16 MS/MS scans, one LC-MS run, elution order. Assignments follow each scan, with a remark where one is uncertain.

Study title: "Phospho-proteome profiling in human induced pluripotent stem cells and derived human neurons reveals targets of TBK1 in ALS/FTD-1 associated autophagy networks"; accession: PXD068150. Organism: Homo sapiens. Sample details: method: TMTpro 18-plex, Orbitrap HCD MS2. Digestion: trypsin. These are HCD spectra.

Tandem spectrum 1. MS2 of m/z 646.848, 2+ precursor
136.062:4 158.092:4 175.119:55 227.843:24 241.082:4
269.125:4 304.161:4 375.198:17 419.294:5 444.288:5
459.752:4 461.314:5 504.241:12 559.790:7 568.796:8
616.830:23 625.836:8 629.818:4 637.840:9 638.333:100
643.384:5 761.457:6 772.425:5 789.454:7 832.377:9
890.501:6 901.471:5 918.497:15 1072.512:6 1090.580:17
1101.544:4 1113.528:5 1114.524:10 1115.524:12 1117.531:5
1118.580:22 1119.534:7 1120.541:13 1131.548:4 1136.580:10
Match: [+304.2071]-RAQEEAER (0.98)
Mods: a TMTpro tag on the N-terminus | Calculated mass: 1291.6805 Da | Neutral mass: 1291.681 Da
Ion assignments:
y1-NH3: 158.09
y1: 175.12
y2: 304.16
y3: 375.20
b5^2+: 459.75
b1: 461.31
y4: 504.24
b7^2+: 559.79
p-H2O^2+: 637.84
p-NH3^2+: 638.33
b3-NH3: 643.38
a4: 761.46
b4-NH3: 772.43
b4: 789.45
y7: 832.38
a5: 890.50
b5-NH3: 901.47
b5: 918.50
a7: 1090.58
b7-NH3: 1101.54
b7: 1118.58

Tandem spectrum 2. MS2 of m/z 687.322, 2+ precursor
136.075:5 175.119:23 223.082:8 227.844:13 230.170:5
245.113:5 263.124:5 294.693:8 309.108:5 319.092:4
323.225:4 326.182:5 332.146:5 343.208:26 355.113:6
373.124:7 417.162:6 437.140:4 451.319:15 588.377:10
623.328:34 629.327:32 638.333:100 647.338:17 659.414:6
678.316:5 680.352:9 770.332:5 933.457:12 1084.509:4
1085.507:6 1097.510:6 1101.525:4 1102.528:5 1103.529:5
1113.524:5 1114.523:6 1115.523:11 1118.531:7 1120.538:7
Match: [+304.2071]-GSSSGPSS[+79.9663]PAR (0.75) / [+304.2071]-GSSSGPS[+79.9663]SPAR (0.10)
Too few site-determining ions to place the modification firmly.
Neutral mass: 1372.629 Da
Ion assignments for the first candidate:
y1: 175.12
y3-NH3: 326.18
y3: 343.21
b4: 623.33
p-H3PO4^2+: 638.33
p-H2O^2+: 678.32
b5: 680.35
b8-H3PO4: 933.46

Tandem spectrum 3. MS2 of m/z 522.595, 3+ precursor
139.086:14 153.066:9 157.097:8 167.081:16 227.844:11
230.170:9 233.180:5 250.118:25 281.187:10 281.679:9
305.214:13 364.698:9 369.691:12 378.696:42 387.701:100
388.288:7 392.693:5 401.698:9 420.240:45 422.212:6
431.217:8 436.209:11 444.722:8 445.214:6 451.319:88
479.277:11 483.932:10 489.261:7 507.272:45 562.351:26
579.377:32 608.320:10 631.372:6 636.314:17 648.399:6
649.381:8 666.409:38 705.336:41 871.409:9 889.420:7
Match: [+304.2071]-DSES[+79.9663]PSQK[+304.2071] (0.99)
Mods: a TMTpro tag on the N-terminus, phosphorylation on S4 and a TMTpro tag on K8 | Calculated mass: 1564.7631 Da | Neutral mass: 1564.763 Da
Ion assignments:
y2-NH3^2+: 281.68
tag ion: 305.21
b1: 420.24
y1: 451.32
a2: 479.28
b2-H2O: 489.26
b2: 507.27
y2-NH3: 562.35
y2: 579.38
a3: 608.32
b3: 636.31
y3-H2O: 648.40
y3-NH3: 649.38
y3: 666.41
b4-H3PO4: 705.34
b6-H3PO4: 889.42

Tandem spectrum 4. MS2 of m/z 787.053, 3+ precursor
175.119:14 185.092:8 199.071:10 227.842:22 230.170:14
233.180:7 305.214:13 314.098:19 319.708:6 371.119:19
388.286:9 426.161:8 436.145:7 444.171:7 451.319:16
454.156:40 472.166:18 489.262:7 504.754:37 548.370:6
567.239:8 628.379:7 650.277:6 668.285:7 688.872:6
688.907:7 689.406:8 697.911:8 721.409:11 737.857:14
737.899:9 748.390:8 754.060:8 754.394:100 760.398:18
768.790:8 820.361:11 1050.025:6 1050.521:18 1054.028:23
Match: [+304.2071]-S[+79.9663]DSEDGEK[+304.2071]ENEK[+304.2071] (0.65) / [+304.2071]-SDS[+79.9663]EDGEK[+304.2071]ENEK[+304.2071] (0.25)
Too few site-determining ions to place the modification firmly.
Neutral mass: 2358.137 Da
Ion assignments for the first candidate:
tag ion: 305.21
y1: 451.32
b2-H3PO4: 489.26
y5^2+: 628.38
y7^2+: 721.41
p-H3PO4^3+: 754.39
b5-H3PO4: 820.36

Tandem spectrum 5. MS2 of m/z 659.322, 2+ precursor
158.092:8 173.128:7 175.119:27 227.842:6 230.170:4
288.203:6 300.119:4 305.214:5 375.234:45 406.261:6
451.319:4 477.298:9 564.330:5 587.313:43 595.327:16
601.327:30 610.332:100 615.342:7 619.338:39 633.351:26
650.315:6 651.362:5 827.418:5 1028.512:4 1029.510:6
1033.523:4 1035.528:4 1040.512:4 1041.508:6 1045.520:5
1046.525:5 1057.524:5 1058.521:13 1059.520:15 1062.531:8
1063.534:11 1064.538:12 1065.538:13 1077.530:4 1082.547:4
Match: [+304.2071]-TASS[+79.9663]PDSLR (0.99)
Mods: a TMTpro tag on the N-terminus and phosphorylation on S4 | Calculated mass: 1316.6298 Da | Neutral mass: 1316.629 Da
Ion assignments:
y1-NH3: 158.09
y1: 175.12
y2: 288.20
int PDS: 300.12
tag ion: 305.21
y3: 375.23
b1: 406.26
b2: 477.30
b3: 564.33
y5: 587.31
p-H3PO4^2+: 610.33
b4-H3PO4: 633.35
p-H2O^2+: 650.32

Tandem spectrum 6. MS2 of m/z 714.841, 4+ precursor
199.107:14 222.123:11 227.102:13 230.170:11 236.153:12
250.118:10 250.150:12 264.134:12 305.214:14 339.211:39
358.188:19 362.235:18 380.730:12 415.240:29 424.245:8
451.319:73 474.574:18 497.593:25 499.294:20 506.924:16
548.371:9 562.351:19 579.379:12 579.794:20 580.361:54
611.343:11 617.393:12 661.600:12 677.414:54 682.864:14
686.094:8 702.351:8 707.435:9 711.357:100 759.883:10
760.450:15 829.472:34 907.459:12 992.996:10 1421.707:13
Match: [+304.2071]-GHTDTEGRPPS[+79.9663]PPPTST[+79.9663]PEK[+304.2071] (0.95)
Mods: a TMTpro tag on the N-terminus, phosphorylation on S11, phosphorylation on T17 and a TMTpro tag on K20 | Calculated mass: 2855.3389 Da | Neutral mass: 2855.335 Da
Ion assignments:
int PT: 199.11
int PE: 227.10
b2^2+: 250.15
tag ion: 305.21
y3^2+: 339.21
b4^2+: 358.19
b1: 362.24
y4-H3PO4^2+: 380.73
y5-H3PO4^2+: 424.25
y1: 451.32
b2: 499.29
y2-H2O: 562.35
b8^2+: 579.79
y2: 580.36
y3: 677.41
b11-H3PO4^2+: 711.36
b12-H3PO4^2+: 759.88
y4-H3PO4: 760.45
b15-H3PO4^2+: 907.46
b11-H3PO4: 1421.71

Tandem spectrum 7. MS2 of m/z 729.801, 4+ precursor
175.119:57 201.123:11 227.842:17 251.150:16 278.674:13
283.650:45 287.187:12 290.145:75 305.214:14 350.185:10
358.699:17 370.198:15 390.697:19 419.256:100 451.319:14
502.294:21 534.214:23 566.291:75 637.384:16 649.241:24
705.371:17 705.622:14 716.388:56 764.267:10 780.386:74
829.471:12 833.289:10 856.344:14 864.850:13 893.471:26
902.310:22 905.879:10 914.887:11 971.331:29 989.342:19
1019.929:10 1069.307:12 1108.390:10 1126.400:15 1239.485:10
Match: [+304.2071]-NM[+15.9949]VDLVNTHHLHSS[+79.9663]S[+79.9663]DDEDDR (0.45) / [+304.2071]-NM[+15.9949]VDLVNTHHLHS[+79.9663]SS[+79.9663]DDEDDR (0.30) / [+304.2071]-NM[+15.9949]VDLVNT[+79.9663]HHLHSSS[+79.9663]DDEDDR (0.10) / [+304.2071]-NM[+15.9949]VDLVNTHHLHS[+79.9663]S[+79.9663]SDDEDDR (0.05)
Too few site-determining ions to place the modification firmly.
Neutral mass: 2915.175 Da
Ion assignments for the first candidate:
y1: 175.12
int HL: 251.15
y2: 290.15
tag ion: 305.21
b1: 419.26
b2-CH4SO: 502.29
y4: 534.21
b2: 566.29
y5: 649.24
b4-CH4SO: 716.39
y6: 764.27
b4: 780.39
b5-CH4SO: 829.47
y7-H3PO4: 833.29
b5: 893.47

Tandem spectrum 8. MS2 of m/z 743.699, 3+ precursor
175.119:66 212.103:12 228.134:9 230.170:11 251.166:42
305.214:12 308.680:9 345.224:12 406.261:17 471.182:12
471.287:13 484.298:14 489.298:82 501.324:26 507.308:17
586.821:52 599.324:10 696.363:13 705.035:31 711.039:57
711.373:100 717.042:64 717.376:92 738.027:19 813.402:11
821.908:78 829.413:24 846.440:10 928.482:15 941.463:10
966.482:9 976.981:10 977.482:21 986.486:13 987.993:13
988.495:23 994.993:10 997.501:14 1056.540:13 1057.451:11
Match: [+304.2071]-TT[+79.9663]PNSGDVQVTEDAVRR (0.70) / [+304.2071]-TTPNS[+79.9663]GDVQVTEDAVRR (0.20)
Too few site-determining ions to place the modification firmly.
Neutral mass: 2228.075 Da
Ion assignments for the first candidate:
y1: 175.12
int PN: 212.10
int VQ: 228.13
y4^2+: 251.17
tag ion: 305.21
y5^2+: 308.68
b1: 406.26
int PNSGD: 471.18
y4-NH3: 484.30
b2-H3PO4: 489.30
y4: 501.32
y10^2+: 586.82
y5-NH3: 599.32
p-H3PO4^3+: 711.04
p-H3PO4^3+ isotope: 711.37
p-NH3^3+: 738.03
y15-NH3^2+: 813.40
y15^2+: 821.91
y7-NH3: 829.41
y7: 846.44
y8-NH3: 928.48
y9-NH3: 1056.54
b7: 1057.45

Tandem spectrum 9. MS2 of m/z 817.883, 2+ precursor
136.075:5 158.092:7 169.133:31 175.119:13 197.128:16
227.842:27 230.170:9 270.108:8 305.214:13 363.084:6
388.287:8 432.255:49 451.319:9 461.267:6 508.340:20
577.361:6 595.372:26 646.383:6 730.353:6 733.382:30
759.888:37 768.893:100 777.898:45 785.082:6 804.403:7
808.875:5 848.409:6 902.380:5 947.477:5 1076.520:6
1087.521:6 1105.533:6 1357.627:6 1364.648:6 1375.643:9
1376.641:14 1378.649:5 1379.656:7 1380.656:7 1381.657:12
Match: [+304.2071]-SS[+79.9663]EVDVSDLGSR (0.65) / [+304.2071]-S[+79.9663]SEVDVSDLGSR (0.35)
Too few site-determining ions to place the modification firmly.
Neutral mass: 1633.751 Da
Ion assignments for the first candidate:
y1-NH3: 158.09
y1: 175.12
tag ion: 305.21
y4: 432.26
b2-H3PO4: 461.27
y7: 733.38
p-H3PO4^2+: 768.89
b5-H3PO4: 804.40
p-H2O^2+: 808.88
y8: 848.41
b5: 902.38
y9: 947.48
y10: 1076.52
b8-H3PO4: 1105.53

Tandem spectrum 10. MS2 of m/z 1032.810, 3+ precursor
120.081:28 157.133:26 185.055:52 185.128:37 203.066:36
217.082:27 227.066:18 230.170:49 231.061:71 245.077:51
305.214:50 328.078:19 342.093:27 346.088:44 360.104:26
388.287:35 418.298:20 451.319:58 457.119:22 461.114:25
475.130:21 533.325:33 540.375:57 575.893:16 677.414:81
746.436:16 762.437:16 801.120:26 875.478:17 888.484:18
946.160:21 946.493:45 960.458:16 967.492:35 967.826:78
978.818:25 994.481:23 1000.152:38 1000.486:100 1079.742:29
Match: [+304.2071]-IDENS[+79.9663]DK[+304.2071]EM[+15.9949]EVEES[+79.9663]PEK[+304.2071] (0.90)
Mods: a TMTpro tag on the N-terminus, phosphorylation on S5, a TMTpro tag on K7, oxidation on M9, phosphorylation on S14 and a TMTpro tag on K17 | Calculated mass: 3095.4117 Da | Neutral mass: 3095.408 Da
Ion assignments:
tag ion: 305.21
b1: 418.30
y1: 451.32
b2: 533.33
y3: 677.41
y4-H3PO4: 746.44
y5-H3PO4: 875.48
b6-H3PO4: 960.46
p-H3PO4^3+: 1000.15
p-H3PO4^3+ isotope: 1000.49

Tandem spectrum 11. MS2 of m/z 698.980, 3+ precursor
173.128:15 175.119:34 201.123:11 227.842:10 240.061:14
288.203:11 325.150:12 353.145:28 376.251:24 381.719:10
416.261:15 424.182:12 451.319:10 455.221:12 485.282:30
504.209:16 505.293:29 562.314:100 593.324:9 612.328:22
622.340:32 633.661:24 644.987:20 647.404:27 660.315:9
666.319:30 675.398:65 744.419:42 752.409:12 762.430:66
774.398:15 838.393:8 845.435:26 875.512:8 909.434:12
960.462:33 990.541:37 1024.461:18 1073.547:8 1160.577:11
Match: [+304.2071]-AEGLSLDAS[+79.9663]M[+15.9949]HS[+79.9663]QLR (0.99)
Mods: a TMTpro tag on the N-terminus, phosphorylation on S9, oxidation on M10 and phosphorylation on S12 | Calculated mass: 2093.9179 Da | Neutral mass: 2093.918 Da
Ion assignments:
int LS-CO: 173.13
y1: 175.12
int LS: 201.12
y2: 288.20
b1: 376.25
y3: 416.26
y4-H3PO4: 485.28
y8-H3PO4^2+: 504.21
b2: 505.29
b3: 562.31
y5-H3PO4: 622.34
a4: 647.40
p-H3PO4^3+: 666.32
b4: 675.40
b5-H2O: 744.42
b5: 762.43
b6: 875.51
b7: 990.54

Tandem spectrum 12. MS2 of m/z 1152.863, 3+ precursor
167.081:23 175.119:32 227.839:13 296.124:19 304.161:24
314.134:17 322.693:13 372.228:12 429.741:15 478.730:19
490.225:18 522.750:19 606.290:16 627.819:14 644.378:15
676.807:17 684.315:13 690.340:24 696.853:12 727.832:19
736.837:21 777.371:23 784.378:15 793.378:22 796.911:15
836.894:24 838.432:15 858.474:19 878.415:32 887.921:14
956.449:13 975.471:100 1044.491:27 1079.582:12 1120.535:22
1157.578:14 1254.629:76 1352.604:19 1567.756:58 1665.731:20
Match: [+304.2071]-RNS[+79.9663]VDTATSSSLSTPSEPLS[+79.9663]PTSSLGEER (0.99)
Mods: a TMTpro tag on the N-terminus, phosphorylation on S3 and phosphorylation on S20 | Calculated mass: 3455.5667 Da | Neutral mass: 3455.567 Da
Ion assignments:
y1: 175.12
int PSE-H2O: 296.12
y2: 304.16
int PSE: 314.13
b3-H3PO4^2+: 322.69
b4-H3PO4^2+: 372.23
b5-H3PO4^2+: 429.74
b5^2+: 478.73
y4: 490.23
y10-H3PO4^2+: 522.75
b8-H2O^2+: 606.29
y12-H3PO4^2+: 627.82
b3-H3PO4: 644.38
y12^2+: 676.81
y6: 690.34
b11-H3PO4^2+: 696.85
b11-H2O^2+: 736.84
y7: 777.37
y15-H3PO4^2+: 784.38
b12-H2O^2+: 793.38
b13-H3PO4^2+: 796.91
b13-H2O^2+: 836.89
b5-H3PO4: 858.47
y8: 878.42
b5: 956.45
y9: 975.47
y10-H3PO4: 1044.49
y11-H3PO4: 1157.58
y12-H3PO4: 1254.63
y12: 1352.60
y15-H3PO4: 1567.76
y15: 1665.73

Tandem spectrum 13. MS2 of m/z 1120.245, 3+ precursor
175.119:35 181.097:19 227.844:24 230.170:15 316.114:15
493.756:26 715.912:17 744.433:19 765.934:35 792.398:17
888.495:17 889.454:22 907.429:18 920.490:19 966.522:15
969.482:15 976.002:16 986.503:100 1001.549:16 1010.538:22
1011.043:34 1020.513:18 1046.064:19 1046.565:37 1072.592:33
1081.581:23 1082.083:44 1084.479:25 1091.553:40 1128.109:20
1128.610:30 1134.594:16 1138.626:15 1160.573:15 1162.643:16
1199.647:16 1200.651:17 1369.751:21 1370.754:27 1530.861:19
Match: [+304.2071]-SK[+304.2071]VSSSSGTTPFSSAAALPPGS[+79.9663]YASLGR (0.50) / [+304.2071]-SK[+304.2071]VSSSSGTTPFSSAAALPPGSYAS[+79.9663]LGR (0.40)
Too few site-determining ions to place the modification firmly.
Neutral mass: 3357.713 Da
Ion assignments for the first candidate:
y1: 175.12
y10-H3PO4^2+: 493.76
b10^2+: 765.93
y8-H3PO4: 792.40
y9-H3PO4: 889.45
b14-NH3^2+: 966.52
y10-H3PO4: 986.50
b15-H2O^2+: 1001.55
b15^2+: 1010.54
b15^2+ isotope: 1011.04
b16^2+: 1046.06
b16^2+ isotope: 1046.57
b17^2+: 1081.58
b17^2+ isotope: 1082.08
y10: 1084.48
b10: 1530.86

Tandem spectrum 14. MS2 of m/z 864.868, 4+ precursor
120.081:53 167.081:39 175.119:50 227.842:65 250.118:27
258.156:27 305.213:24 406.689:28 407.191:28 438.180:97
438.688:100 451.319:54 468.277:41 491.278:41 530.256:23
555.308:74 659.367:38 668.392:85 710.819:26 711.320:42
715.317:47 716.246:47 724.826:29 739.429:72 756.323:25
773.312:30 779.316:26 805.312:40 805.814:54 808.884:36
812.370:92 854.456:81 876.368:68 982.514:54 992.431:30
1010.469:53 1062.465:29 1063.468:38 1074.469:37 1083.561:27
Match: [+304.2071]-YSLADQTSGDQS[+79.9663]PLPPC[+57.0215]T[+79.9663]PTPPC[+57.0215]AEM[+15.9949]R (0.70) / [+304.2071]-YSLADQTS[+79.9663]GDQSPLPPC[+57.0215]T[+79.9663]PTPPC[+57.0215]AEM[+15.9949]R (0.20)
Too few site-determining ions to place the modification firmly.
Neutral mass: 3455.443 Da
Ion assignments for the first candidate:
y1: 175.12
y2-CH4SO: 258.16
tag ion: 305.21
y7-CH4SO^2+: 406.69
y7-CH4SO^2+ isotope: 407.19
y7^2+: 438.69
b1: 468.28
b2: 555.31
b3: 668.39
y6-CH4SO: 715.32
b4: 739.43
y13-H3PO4^2+: 756.32
y13-CH4SO^2+: 773.31
y6: 779.32
y13^2+: 805.31
y13^2+ isotope: 805.81
y7-CH4SO: 812.37
b5: 854.46
y7: 876.37
b6: 982.51
y9-CH4SO: 1010.47
y9: 1074.47
b7: 1083.56

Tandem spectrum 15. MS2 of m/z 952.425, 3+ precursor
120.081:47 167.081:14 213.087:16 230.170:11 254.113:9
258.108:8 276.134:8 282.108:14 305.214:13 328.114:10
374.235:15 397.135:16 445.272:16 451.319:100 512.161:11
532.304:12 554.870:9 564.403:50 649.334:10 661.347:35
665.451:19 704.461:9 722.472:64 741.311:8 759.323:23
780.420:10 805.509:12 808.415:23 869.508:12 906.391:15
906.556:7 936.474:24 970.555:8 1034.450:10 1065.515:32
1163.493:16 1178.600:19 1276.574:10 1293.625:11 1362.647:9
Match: [+304.2071]-S[+79.9663]ASEFQELDS[+79.9663]PDDTM[+15.9949]GTIK[+304.2071] (0.98)
Mods: a TMTpro tag on the N-terminus, phosphorylation on S1, phosphorylation on S10, oxidation on M15 and a TMTpro tag on K19 | Calculated mass: 2854.2518 Da | Neutral mass: 2854.253 Da
Ion assignments:
imm F: 120.08
int PD: 213.09
int QE: 258.11
int FQ: 276.13
tag ion: 305.21
int PDD: 328.11
b2-H3PO4: 445.27
y1: 451.32
b3-H3PO4: 532.30
y2: 564.40
y9^2+: 649.33
b4-H3PO4: 661.35
y3: 665.45
y4-H2O: 704.46
y4: 722.47
b4-H2O: 741.31
b4: 759.32
y5-CH4SO: 805.51
b5-H3PO4: 808.42
y5: 869.51
b5: 906.39
y6-CH4SO: 906.56
b6-H3PO4: 936.47
y6: 970.56
b6: 1034.45
b7-H3PO4: 1065.52
b7: 1163.49
b8-H3PO4: 1178.60
b8: 1276.57
b9-H3PO4: 1293.63

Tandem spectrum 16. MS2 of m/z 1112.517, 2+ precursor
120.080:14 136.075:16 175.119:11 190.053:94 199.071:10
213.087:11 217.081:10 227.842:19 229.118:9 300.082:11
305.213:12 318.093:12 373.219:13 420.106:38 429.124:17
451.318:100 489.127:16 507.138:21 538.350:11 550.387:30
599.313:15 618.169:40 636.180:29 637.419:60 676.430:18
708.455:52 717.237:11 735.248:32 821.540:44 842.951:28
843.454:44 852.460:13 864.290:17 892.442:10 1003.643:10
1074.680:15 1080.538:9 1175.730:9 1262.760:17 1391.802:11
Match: [+42.0106]-M[+15.9949]DDSEVESTAS[+79.9663]ILASVK[+304.2071] (0.98)
Mods: acetylation on the N-terminus, oxidation on M1, phosphorylation on S11 and a TMTpro tag on K17 | Calculated mass: 2223.0190 Da | Neutral mass: 2223.019 Da
Ion assignments:
b1: 190.05
int SE-H2O: 199.07
int SE: 217.08
int EV: 229.12
int DDS-H2O: 300.08
tag ion: 305.21
int DDS: 318.09
b3: 420.11
y1: 451.32
b4-H2O: 489.13
b4: 507.14
y2: 550.39
b5-H2O: 618.17
b5: 636.18
y3: 637.42
y4: 708.46
b6-H2O: 717.24
b6: 735.25
y5: 821.54
b7: 864.29
y7-H3PO4: 1003.64
y8-H3PO4: 1074.68
y9-H3PO4: 1175.73
y10-H3PO4: 1262.76
y11-H3PO4: 1391.80